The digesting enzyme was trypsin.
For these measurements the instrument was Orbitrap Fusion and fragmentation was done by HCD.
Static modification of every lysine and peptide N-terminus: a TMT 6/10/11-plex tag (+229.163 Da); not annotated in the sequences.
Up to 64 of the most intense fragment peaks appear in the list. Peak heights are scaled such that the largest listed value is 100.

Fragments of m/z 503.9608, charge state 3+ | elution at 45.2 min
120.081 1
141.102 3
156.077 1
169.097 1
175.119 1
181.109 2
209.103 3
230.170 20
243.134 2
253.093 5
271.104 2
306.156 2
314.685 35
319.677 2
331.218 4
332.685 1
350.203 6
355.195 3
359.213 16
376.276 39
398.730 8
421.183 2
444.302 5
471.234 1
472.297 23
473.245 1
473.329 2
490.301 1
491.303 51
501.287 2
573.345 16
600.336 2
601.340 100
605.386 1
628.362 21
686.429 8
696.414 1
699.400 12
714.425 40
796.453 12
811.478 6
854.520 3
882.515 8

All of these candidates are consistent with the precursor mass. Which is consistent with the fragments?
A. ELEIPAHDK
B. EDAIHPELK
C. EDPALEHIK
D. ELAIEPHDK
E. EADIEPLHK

ELEIPAHDK, option A. Matches (b and y ions) = 14 for A, 2 for B, 2 for C, 7 for D and 2 for E.

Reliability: 0.99
Peaks accounted for: 376.28 [y1]; 491.30 [y2]; 628.36 [y3]; 314.69 [y3++]; 699.40 [y4]; 350.20 [y4++]; 796.45 [y5]; 398.73 [y5++]; 359.21 [b1]; 472.30 [b2]; 601.34 [b3]; 714.43 [b4]; 811.48 [b5]; 882.52 [b6]; 696.41 [b4-H2O]; 501.29 [b7-H2O++]; 331.22 [a1]; 444.30 [a2]; 573.35 [a3]; 686.43 [a4]; 854.52 [a6]; 141.10 [int PA-CO]; 169.10 [int PA]; 181.11 [int AH-CO]; 209.10 [int AH]; 243.13 [int LE]; 253.09 [int HD]; 306.16 [int PAH]; 421.18 [int PAHD]; 230.17 [cleaved tag]